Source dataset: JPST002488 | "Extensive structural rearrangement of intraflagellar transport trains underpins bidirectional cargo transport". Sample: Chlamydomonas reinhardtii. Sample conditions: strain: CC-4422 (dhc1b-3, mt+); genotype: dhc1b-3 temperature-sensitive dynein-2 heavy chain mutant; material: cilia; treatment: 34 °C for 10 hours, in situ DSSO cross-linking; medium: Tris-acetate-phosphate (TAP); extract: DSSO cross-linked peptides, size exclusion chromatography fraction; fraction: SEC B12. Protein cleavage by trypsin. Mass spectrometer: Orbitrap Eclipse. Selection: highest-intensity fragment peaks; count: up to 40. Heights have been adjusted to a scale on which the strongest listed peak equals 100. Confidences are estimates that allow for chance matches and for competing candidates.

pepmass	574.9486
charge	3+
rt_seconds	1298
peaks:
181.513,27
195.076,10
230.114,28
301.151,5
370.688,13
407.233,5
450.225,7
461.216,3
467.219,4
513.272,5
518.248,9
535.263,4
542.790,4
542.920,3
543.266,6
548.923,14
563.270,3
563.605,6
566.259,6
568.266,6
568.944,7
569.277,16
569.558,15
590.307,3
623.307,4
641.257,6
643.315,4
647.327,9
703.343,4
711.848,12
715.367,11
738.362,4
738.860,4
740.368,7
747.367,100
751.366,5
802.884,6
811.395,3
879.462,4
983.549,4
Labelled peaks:
y3+ +M(+15.99)IK: 407.233
y5+ +TD: 623.307
y6+ +Q: 751.366
y7+ +K: 879.462
y10++ +ATQ: 590.307
y11++ +N: 647.327
y12++ +E: 711.848
y13++ +A: 747.367
y14++ +Q: 811.395
b2+ +TQ: 230.114
b3+ +A: 301.151
y13-CH4SO++: 715.367
y13-H2O++: 738.362
y13-NH3++: 738.860
y14-NH3++: 802.884
parent-H2O+++: 568.944
parent-NH3+++: 569.277
Sequence: TQAENATQKQTDM(+15.99)IK
Est. probability: 0.99
Bonds covered: 9 of 14
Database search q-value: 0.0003
Taxon: Chlamydomonas reinhardtii
Measured neutral mass: 1721.824 Da